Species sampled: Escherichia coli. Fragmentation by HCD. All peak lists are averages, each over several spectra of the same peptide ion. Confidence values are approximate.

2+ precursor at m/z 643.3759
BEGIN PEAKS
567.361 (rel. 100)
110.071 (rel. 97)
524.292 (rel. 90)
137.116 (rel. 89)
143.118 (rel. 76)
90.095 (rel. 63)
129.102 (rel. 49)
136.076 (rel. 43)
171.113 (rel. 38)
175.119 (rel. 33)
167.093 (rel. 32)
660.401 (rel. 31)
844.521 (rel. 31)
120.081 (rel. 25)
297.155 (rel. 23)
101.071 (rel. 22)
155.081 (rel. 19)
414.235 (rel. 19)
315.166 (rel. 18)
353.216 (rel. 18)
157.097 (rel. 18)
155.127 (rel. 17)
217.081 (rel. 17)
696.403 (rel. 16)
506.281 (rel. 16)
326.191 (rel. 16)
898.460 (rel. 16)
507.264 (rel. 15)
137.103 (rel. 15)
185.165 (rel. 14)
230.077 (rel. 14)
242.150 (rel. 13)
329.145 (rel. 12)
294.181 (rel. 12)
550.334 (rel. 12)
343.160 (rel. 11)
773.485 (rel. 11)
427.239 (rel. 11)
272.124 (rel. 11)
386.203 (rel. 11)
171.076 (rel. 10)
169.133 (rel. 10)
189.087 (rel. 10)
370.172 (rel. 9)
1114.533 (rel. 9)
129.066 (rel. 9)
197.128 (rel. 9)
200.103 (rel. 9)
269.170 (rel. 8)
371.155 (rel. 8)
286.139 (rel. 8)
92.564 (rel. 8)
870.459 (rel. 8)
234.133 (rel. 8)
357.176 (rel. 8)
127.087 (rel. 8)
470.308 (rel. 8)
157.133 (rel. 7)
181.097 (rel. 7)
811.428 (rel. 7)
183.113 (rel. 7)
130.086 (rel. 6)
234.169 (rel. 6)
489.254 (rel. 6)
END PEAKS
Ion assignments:
y_1 +K(+8): 155.127
y_2 +N: 269.170
y_3 +G: 326.191
y_4 +T: 427.239
y_5 +P: 524.292
y_6 +K(+8): 660.401
y_7 +I: 773.485
y_8 +A: 844.521
b_2 +VG: 157.097
b_3 +D: 272.124
b_4 +G: 329.145
y_1-H2O: 137.116
y_5-H2O: 506.281
y_5-NH3: 507.264
a_2: 129.102
internal GDG: 230.077
internal GIA: 242.150
internal DGI: 286.139
internal GDGI: 343.160
internal DGIA: 357.176
internal PTGN: 370.172
Assignment: VGDGIAIK(+8)PTGNK(+8) (very strong)
Molecular formula: C43[13C]12H96N12[15N]4O18